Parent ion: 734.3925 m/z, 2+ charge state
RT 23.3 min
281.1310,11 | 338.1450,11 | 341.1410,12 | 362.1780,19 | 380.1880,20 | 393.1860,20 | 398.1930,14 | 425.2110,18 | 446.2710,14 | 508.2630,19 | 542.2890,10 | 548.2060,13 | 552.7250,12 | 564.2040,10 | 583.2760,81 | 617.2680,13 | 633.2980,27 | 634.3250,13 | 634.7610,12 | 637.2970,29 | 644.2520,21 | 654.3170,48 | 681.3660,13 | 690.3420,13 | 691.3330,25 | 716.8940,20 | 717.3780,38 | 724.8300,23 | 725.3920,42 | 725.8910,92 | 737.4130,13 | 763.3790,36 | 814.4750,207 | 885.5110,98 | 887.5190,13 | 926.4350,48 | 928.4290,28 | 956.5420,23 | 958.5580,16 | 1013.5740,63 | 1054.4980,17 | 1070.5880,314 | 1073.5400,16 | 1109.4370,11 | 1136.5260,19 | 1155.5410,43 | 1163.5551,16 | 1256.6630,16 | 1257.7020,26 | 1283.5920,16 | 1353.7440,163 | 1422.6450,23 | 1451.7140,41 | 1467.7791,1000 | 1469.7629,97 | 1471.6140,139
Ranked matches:
  NPSVGGAAPTGLGITR | 90%
Elemental formula: C62H106N20O21
Monoisotopic mass: 1466.7841 Da
Matched intensity: 68%
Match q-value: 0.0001
Protein: Protein SDS23 (PDIGIT_LOCUS12224, A0A9W4UNS4)
Neutral mass: 1466.770 Da
Stretches of unproven order: P2-V4, P9-L12, G13-R16
Fragment annotation: 446.2710 -> y4, 814.4750 -> y8, 885.5110 -> y9, 956.5420 -> y10, 1013.5740 -> y11, 1070.5880 -> y12, 1353.7440 -> y15, 583.2760 -> b7, 654.3170 -> b8, 380.1880 -> b4-H2O, 637.2970 -> b8-NH3, 725.3920 -> prec-H2O++, 725.8910 -> prec-NH3++, 1467.7791 -> prec

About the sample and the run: Sampled organism(s): Periconia digitata. Sample conditions: strain: Y3 (CNCM I-4278); material: mycelium. Digestion of the proteins employed trypsin. Acquisition instrument: timsTOF Pro.